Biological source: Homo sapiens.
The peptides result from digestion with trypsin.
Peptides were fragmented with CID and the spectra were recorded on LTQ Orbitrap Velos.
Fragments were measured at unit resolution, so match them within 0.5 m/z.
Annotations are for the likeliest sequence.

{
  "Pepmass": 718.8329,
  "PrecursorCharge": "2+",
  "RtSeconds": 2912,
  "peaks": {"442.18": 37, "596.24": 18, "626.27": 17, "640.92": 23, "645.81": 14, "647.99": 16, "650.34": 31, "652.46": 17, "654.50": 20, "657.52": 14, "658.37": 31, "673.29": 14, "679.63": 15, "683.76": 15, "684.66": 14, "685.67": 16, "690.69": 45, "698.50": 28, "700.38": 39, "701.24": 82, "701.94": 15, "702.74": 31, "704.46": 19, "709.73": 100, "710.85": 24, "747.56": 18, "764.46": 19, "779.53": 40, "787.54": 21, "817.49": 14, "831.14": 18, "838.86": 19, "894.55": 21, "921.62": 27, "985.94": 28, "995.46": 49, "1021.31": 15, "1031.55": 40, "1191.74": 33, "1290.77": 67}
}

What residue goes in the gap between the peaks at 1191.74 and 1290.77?
Difference 99.03, in line with valine (V) (residue mass 99.07).

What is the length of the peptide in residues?
It contains 12 residues.

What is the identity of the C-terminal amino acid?
Glutamine (Q).

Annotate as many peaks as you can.
m/z 442.18: y4
m/z 658.37: y6
m/z 787.54: y7
m/z 1031.55: y9
m/z 650.34: b5
m/z 779.53: b6
m/z 894.55: b7
m/z 995.46: b8
m/z 1191.74: b10
m/z 1290.77: b11
m/z 709.73: parent-H2O^2

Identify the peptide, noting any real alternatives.
YNQPFEDTPVVQ (0.99)

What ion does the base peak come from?
Assignment for m/z 709.73: parent-H2O^2, i.e. the whole peptide after loss of water.

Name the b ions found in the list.
b5, b6, b7, b8, b10 and b11.